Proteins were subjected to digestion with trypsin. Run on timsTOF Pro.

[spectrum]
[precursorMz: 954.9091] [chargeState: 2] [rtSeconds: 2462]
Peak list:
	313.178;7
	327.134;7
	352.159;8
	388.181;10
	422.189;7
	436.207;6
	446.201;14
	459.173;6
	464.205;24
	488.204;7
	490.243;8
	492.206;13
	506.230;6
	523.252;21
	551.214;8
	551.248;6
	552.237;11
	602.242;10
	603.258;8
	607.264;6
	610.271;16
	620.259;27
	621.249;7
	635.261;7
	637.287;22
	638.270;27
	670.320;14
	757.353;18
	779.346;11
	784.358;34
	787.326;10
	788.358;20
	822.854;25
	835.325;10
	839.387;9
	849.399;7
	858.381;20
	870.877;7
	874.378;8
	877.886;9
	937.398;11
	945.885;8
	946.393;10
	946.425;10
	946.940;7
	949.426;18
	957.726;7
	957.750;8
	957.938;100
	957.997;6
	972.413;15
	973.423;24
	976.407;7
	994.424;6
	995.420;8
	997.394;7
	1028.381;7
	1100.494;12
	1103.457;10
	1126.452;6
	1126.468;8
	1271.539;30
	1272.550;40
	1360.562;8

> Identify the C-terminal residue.
Residue: lysine (K).

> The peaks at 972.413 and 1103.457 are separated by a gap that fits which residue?
With a residue mass of 131.040, methionine (M) matches the gap of 131.044.

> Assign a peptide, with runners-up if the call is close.
YTAQSSPAMGMFNTSMGK
Estimated confidence: high, 99%

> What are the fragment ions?
int(TAQS) = 388.181, b4-H2O = 446.201, b4 = 464.205, y5-NH3 = 506.230, y5 = 523.252, b5 = 551.248, y10 2+ = 552.237, b6-H2O = 620.259, b6-NH3 = 621.249, int(PAMGMF) = 635.261, y6 = 637.287, b6 = 638.270, y7 = 784.358, y15 2+ = 787.326, b8-H2O = 788.358, y16 2+ = 822.854, b9 = 937.398, precursor-H2O 2+ = 945.885, precursor-NH3 2+ = 946.393, y9 = 972.413, b10-H2O = 976.407, b10 = 994.424, y10 = 1103.457, y12 = 1271.539, b12 = 1272.550

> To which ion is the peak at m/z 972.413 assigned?
m/z 972.413 = y9; the last 9 residues (GMFNTSMGK), charge 1+.

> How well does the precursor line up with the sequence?
The m/z should be 954.9181 in theory, so the error is -9.4 ppm.

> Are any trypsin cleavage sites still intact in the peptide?
The peptide contains none.